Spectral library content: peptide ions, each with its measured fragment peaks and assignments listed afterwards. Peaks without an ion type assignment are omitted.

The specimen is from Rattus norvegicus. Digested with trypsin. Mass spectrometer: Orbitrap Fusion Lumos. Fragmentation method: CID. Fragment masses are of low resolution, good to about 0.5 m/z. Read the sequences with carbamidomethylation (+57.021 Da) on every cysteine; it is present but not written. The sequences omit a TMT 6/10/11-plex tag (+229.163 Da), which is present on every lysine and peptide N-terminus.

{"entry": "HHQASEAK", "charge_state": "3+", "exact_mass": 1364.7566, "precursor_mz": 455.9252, "peakList": [[316.67, 78, "b3^2"], [352.28, 85, "b4^2"], [367.25, 12, "b1"], [376.22, 20, "y1"], [386.71, 23, "b5-H2O^2"], [395.79, 23, "b5^2"], [422.92, 21, "y6-H2O^2"], [431.67, 12, "y6^2"], [447.24, 47, "y2"], [448.25, 3, "y2 13C"], [449.98, 100, "p-H2O^3"], [460.22, 3, "b6^2"], [495.78, 14, "b7^2"], [500.41, 23, "y7^2"], [504.25, 36, "b2"], [505.29, 6, "b2 13C"], [576.33, 20, "y3"], [632.32, 4, "b3"], [663.31, 41, "y4"], [664.31, 8, "y4 13C"], [734.46, 32, "y5"], [735.50, 7, "y5 13C"]]}
Estimated probability: 99%

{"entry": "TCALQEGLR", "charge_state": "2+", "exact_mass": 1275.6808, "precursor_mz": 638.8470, "peakList": [[328.26, 9, "y3-NH3"], [331.22, 11, "b1"], [345.25, 58, "y3"], [474.33, 7, "y4"], [491.25, 11, "b2"], [534.30, 6, "a3"], [562.29, 26, "b3"], [584.40, 5, "y5-H2O"], [585.40, 6, "y5-NH3"], [602.40, 13, "y5"], [629.97, 88, "p-H2O^2"], [675.42, 46, "b4"], [775.47, 14, "a5"], [786.41, 18, "y7"], [803.44, 45, "b5"], [904.45, 13, "a6"], [932.47, 100, "b6"], [946.47, 40, "y8"], [989.51, 32, "b7"], [1074.59, 8, "a8"], [1102.59, 28, "b8"]]}
Estimated probability: 99%